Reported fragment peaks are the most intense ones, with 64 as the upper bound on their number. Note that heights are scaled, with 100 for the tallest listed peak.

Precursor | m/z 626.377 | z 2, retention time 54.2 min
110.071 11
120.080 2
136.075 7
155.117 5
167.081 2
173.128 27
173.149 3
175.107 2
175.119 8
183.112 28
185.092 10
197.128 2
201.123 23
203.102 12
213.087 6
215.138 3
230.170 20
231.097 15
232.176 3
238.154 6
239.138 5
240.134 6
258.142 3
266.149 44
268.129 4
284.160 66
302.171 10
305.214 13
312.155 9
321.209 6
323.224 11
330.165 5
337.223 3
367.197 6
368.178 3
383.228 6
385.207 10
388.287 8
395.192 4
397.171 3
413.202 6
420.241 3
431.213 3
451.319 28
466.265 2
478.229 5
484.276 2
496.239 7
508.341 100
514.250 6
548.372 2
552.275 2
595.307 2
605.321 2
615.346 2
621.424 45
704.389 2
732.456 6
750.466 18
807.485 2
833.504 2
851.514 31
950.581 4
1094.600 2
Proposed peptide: VTTVTEIGK(tmtpro)
Estimated probability: 0.99
Modifications: a TMTpro tag on K9
Bonds covered: 7 of 8
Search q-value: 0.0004
Organism: Mus musculus
Fragment annotation: 508.341 [y2], 284.160 [b3-H2O], 621.424 [y3], 851.514 [y5], 183.112 [b2-H2O], 451.319 [y1], 173.128 [a2], 201.123 [b2], 750.466 [y4], 231.097 [internal TE], 305.214 [cleaved tag], 203.102 [internal TT], 185.092 [internal TT-H2O], 302.171 [b3], 312.155 [internal VTE-H2O], 213.087 [internal TE-H2O], 383.228 [b4-H2O], 732.456 [y4-H2O], 330.165 [internal VTE], 950.581 [y6], 431.213 [internal TVTE], 833.504 [y5-H2O], 484.276 [b5-H2O], 175.107 [internal TT-CO]

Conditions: The biological material was derived from Mus musculus. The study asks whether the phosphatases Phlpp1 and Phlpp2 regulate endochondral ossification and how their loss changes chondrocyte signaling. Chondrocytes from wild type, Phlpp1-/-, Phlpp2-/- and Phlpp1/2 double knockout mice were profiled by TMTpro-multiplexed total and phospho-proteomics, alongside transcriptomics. Conditions of this sample: material: chondrocytes; extract: total protein (unenriched); fraction: 09. The proteins had been digested by trypsin. The data come from Orbitrap Fusion Lumos.